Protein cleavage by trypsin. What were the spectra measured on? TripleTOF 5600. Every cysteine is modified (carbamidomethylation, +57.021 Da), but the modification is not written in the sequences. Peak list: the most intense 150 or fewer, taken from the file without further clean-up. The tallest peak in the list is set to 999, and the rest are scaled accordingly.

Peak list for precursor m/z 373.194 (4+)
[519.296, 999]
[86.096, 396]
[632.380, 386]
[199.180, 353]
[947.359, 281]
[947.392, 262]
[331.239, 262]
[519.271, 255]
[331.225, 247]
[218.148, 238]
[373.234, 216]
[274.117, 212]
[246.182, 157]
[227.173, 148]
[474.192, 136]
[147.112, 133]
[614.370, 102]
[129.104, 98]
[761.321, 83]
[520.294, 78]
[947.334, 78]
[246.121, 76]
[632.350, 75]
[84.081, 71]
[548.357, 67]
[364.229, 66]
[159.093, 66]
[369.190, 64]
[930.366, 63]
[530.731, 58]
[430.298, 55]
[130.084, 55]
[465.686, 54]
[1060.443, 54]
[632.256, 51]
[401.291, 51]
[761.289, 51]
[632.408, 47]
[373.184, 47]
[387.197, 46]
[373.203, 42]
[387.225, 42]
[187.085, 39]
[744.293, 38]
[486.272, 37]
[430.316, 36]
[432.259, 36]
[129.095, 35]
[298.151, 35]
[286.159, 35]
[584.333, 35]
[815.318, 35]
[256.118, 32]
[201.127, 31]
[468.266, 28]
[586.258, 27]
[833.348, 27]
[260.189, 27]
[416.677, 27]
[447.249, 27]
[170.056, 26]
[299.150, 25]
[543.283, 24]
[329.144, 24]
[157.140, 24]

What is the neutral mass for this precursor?
It is 1488.747 Da, since (m/z − 1.00728) × 4 gives that value.

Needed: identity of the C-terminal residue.
Lysine [K].

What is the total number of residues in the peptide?
A total of 13 residues.

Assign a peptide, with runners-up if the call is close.
1. WKDSDEADLVLAK: confident

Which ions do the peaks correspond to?
imm. K-NH3 = 84.081 | imm. L/I = 86.096 | y1-NH3 = 130.084 | y1 = 147.112 | imm. W = 159.093 | y2 = 218.148 | b2-NH3 = 298.151 | y3 = 331.239 | b7 2+ = 416.677 | y4 = 430.298 | b8-NH3 2+ = 465.686 | b8 2+ = 474.192 | b9 2+ = 530.731 | b5 = 632.256 | b6-NH3 = 744.293 | b6 = 761.321 | b7-NH3 = 815.318 | b8-NH3 = 930.366 | b8 = 947.359 | b9 = 1060.443

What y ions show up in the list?
y1, y2, y3 and y4.